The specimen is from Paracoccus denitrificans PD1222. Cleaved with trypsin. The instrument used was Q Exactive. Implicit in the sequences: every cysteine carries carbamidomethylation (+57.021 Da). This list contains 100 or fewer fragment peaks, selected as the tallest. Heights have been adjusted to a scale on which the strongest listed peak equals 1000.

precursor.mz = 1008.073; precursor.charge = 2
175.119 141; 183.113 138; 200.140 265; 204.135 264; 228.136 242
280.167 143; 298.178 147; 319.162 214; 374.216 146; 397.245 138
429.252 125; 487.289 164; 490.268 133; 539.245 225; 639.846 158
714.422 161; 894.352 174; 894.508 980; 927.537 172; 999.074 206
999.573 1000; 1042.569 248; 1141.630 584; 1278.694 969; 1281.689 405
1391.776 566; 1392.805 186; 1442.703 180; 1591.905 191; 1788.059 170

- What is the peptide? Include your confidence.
  1. QVPVTVLHVDNVQVIAQR [99%]

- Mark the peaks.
  y1 175.119
a2 200.140
b2 228.136
internal PVT-H2O 280.167
internal PVT 298.178
y3 374.216
internal VPVT 397.245
y4 487.289
y11++ 639.846
y6 714.422
y16++ 894.508
y8 927.537
p-H2O++ 999.074
p-NH3++ 999.573
y9 1042.569
y10 1141.630
y11 1278.694
y12 1391.776
y14 1591.905

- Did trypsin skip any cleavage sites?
  None.

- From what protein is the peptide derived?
  Large ribosomal subunit protein uL3 (rplC, A1B027), residues 23 to 40.

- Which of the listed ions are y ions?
  y1, y3, y4, y6, y8, y9, y10, y11, y12, y14 and y16.